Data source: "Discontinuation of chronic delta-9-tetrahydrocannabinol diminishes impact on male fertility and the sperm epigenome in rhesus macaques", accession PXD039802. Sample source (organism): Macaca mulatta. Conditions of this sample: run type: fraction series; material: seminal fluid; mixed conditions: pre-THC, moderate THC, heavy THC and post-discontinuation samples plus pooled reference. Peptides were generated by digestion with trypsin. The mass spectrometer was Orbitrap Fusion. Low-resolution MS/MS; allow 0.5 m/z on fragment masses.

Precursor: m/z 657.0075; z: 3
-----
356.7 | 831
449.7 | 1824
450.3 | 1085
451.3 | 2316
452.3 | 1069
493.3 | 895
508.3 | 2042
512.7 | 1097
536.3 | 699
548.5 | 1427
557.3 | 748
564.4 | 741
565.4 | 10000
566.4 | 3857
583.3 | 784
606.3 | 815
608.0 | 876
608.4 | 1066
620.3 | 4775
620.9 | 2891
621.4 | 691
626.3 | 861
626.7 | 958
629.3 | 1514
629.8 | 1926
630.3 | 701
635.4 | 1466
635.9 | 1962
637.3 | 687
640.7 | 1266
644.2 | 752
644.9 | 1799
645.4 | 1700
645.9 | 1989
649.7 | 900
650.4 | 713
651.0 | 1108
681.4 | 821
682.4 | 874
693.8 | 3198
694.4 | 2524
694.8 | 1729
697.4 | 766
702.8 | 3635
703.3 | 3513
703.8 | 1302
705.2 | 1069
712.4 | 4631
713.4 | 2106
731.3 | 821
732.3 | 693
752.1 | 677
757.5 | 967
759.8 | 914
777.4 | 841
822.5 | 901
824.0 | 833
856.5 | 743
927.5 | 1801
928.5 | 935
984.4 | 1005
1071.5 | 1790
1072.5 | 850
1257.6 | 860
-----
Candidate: [TMTpro]-FMLC[Carbamidomethyl]AGSWM[Oxidation]GGK[TMTpro]
Reliability: 99%
Modified residues: a TMTpro tag on the N-terminus, carbamidomethylation on C4, oxidation on M9 and a TMTpro tag on K12
Mass error: +4.6 ppm
Share of listed intensity explained: 54%
Backbone bonds with an ion: 10 of 11
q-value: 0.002
Order not fixed by the main ion series: F1-M2
Fragment annotation: 565.4 = y(3); 620.3 = b(8)-H2O²⁺; 712.4 = y(4); 566.4 = y(3) isotope; 702.8 = b(9)²⁺; 693.8 = y(10)²⁺; 451.3 = y(1); 713.4 = y(4) isotope; 508.3 = y(2); 449.7 = y(5)²⁺; 927.5 = b(5); 1071.5 = b(7); 629.3 = b(8)²⁺; 651.0 = p-H2O³⁺; 984.4 = b(6); 928.5 = b(5) isotope; 759.8 = b(11)²⁺ or y(11)²⁺; 1257.6 = b(8); 1072.5 = b(7) isotope; 356.7 = y(4)²⁺; 731.3 = b(10)²⁺; 583.3 = b(2); 557.3 = y(8)²⁺; 856.5 = b(4); 536.3 = b(7)²⁺; 637.3 = y(9)²⁺